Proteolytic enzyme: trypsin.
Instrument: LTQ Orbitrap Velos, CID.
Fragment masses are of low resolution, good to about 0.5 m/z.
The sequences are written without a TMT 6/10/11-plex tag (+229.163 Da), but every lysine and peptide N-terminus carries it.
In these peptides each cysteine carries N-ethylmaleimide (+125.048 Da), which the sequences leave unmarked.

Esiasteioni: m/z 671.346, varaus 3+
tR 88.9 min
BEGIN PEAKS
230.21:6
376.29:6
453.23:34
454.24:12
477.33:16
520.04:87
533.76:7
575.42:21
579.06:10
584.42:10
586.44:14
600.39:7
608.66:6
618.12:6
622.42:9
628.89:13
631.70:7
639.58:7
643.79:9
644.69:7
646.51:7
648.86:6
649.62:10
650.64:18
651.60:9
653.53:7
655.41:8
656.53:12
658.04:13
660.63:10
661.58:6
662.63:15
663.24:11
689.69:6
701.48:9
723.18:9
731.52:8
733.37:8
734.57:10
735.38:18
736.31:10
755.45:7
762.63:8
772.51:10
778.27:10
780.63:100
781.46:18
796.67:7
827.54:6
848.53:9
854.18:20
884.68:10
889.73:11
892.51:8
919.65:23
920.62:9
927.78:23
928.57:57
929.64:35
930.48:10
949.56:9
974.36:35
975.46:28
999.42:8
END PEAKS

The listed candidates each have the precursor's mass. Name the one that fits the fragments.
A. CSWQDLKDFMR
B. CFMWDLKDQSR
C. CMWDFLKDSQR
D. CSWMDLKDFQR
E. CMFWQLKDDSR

CSWQDLKDFMR, labeled A. Matches among the b and y ions: 10 for A, 4 for B, 3 for C, 6 for D and 3 for E.

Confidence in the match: near certain
Fragment annotation:
453.23  y3
454.24  y3 13C
520.04  y6(2+)
723.18  b7(2+)
731.52  b3
734.57  y9(2+)
778.27  y10(2+)
780.63  b8(2+)
854.18  b9(2+)
919.65  b10(2+)
974.36  b5